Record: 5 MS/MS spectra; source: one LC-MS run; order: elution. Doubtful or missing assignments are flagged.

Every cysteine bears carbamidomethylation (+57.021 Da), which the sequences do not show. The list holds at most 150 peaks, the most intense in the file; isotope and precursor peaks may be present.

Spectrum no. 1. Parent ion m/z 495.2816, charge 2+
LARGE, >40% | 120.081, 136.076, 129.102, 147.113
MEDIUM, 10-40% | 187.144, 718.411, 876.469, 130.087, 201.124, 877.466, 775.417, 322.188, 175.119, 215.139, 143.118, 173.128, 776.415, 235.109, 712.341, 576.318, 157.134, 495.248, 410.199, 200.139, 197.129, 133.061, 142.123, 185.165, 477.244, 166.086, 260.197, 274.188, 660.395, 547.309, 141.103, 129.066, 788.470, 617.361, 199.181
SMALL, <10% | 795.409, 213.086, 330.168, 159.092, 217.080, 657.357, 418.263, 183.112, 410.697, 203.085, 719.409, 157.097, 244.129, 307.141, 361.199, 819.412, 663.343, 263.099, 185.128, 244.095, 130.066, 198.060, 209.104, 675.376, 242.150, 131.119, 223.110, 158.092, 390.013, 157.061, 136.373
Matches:
  ITDLESALK, probability 0.98
Precursor error: +4.6 ppm | Bond coverage: 7 of 8 | Measured neutral mass: 988.549 Da
Explained peaks:
  129.102 y1-H2O
  147.113 y1
  187.144 a2
  876.469 y8
  130.087 y1-NH3
  201.124 y4-NH3++
  877.466 y8 isotope
  775.417 y7
  322.188 y6-NH3++
  215.139 b2
  776.415 y7 isotope
  712.341 b7-H2O
  197.129 b2-H2O
  260.197 y2
  660.395 y6
  547.309 y5
  330.168 b3
  418.263 y4

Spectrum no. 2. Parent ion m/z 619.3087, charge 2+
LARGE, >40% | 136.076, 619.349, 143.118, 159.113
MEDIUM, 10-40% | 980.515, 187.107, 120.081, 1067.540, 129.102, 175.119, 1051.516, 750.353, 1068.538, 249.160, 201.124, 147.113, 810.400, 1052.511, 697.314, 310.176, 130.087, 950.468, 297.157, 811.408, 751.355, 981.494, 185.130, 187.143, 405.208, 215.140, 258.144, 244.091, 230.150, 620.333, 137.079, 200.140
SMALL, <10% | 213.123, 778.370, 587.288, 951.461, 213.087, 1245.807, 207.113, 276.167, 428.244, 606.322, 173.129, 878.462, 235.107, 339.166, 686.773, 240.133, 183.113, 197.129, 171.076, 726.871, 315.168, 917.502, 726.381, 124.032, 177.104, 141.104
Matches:
  SVTSIYNYYK, probability 0.90
Precursor error: +0.2 ppm | Bond coverage: 6 of 9 | Measured neutral mass: 1236.603 Da
Explained peaks:
  136.076 Y immonium
  159.113 a2
  187.107 b2
  129.102 y1-H2O
  1051.516 y8
  750.353 y5
  147.113 y1
  1052.511 y8 isotope
  310.176 y2
  130.087 y1-NH3
  950.468 y7
  751.355 y5 isotope
  137.079 Y immonium isotope
  587.288 y4

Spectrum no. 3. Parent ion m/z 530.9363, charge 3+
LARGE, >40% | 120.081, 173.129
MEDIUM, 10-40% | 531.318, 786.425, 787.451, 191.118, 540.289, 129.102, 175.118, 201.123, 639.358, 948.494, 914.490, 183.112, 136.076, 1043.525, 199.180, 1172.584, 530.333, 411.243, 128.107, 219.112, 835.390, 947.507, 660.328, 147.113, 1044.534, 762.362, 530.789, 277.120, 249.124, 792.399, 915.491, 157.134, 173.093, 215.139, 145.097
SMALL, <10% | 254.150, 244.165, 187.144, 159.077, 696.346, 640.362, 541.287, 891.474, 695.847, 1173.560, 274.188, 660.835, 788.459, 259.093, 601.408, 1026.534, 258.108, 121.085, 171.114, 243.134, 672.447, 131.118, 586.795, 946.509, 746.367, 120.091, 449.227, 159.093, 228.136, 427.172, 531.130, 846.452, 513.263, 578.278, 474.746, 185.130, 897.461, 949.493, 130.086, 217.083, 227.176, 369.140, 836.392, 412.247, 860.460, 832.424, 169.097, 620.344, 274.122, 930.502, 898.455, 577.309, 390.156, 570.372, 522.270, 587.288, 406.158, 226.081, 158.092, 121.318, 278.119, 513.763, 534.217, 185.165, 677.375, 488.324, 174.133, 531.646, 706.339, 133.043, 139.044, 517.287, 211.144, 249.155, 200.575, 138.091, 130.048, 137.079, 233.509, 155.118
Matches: no reliable match
Measured neutral mass: 1589.787 Da

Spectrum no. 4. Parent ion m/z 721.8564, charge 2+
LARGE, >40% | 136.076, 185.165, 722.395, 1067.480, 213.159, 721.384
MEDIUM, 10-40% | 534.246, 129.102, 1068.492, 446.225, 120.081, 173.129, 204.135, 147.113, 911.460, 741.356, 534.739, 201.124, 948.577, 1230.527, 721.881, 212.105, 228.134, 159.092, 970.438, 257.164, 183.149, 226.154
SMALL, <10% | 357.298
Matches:
  VLYPNDNFFEGK, probability 0.90
Precursor error: +7.2 ppm | Bond coverage: 6 of 11 | Measured neutral mass: 1441.698 Da
Explained peaks:
  136.076 Y immonium
  185.165 a2
  1067.480 y9
  213.159 b2
  534.246 y9++
  129.102 y1-H2O
  1068.492 y9 isotope
  120.081 F immonium
  204.135 y2
  147.113 y1
  741.356 y6
  1230.527 y10
  212.105 int. PN
  970.438 y8

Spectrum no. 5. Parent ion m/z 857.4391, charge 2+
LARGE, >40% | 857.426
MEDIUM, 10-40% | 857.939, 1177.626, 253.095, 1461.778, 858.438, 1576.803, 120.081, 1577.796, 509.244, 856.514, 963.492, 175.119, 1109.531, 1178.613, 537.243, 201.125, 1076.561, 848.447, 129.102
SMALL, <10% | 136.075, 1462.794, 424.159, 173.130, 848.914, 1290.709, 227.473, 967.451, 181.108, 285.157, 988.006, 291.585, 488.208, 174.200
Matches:
  HNGDITLDNIFDIAR, probability 0.95
Precursor error: +9.0 ppm | Bond coverage: 5 of 14 | Measured neutral mass: 1712.864 Da
Explained peaks:
  1177.626 y10
  1576.803 y14
  120.081 F immonium
  1577.796 y14 isotope
  509.244 a5
  963.492 y8
  175.119 y1
  537.243 b5
  424.159 b4
  848.914 p-NH3++
  1290.709 y11

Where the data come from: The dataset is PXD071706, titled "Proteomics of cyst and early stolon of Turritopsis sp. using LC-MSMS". Experimental condition: organism: Turritopsis sp; material: cyst; treatment: mechanical injury. Proteolytic enzyme: trypsin. Fragmentation: HCD; instrument: LTQ Orbitrap.